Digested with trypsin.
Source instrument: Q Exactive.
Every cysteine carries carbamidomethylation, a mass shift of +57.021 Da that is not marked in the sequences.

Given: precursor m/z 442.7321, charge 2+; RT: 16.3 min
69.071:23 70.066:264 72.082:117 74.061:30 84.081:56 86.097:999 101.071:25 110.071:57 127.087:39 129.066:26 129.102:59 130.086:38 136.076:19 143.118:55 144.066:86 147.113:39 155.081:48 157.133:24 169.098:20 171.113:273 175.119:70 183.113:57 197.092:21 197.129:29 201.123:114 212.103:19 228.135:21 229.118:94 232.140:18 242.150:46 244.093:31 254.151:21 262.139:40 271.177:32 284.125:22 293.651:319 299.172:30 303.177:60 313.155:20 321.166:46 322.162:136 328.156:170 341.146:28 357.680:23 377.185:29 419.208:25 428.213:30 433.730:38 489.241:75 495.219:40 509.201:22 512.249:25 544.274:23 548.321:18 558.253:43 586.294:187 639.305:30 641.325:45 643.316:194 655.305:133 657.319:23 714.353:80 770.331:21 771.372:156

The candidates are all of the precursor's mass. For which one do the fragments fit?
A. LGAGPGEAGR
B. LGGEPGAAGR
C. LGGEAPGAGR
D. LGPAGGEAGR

Answer: A
Matching b and y ions: 14 for A, 9 for B, 10 for C and 8 for D.

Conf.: near certain, 99%
Assignments:
70.066 Imm-P
86.097 Imm-L/I
101.071 internal-GA-CO
127.087 internal-GP-CO
129.066 internal-GA
143.118 a2
155.081 internal-GP
171.113 b2
175.119 y1
212.103 internal-GPG
232.140 y2
242.150 b3
271.177 a4
284.125 internal-PGE
293.651 y6++
299.172 b4
303.177 y3
313.155 y7-H2O++
322.162 y7++
341.146 internal-GPGE
357.680 y8++
377.185 y9-H2O++
433.730 prec-H2O++
489.241 y5
586.294 y6
643.316 y7
714.353 y8
771.372 y9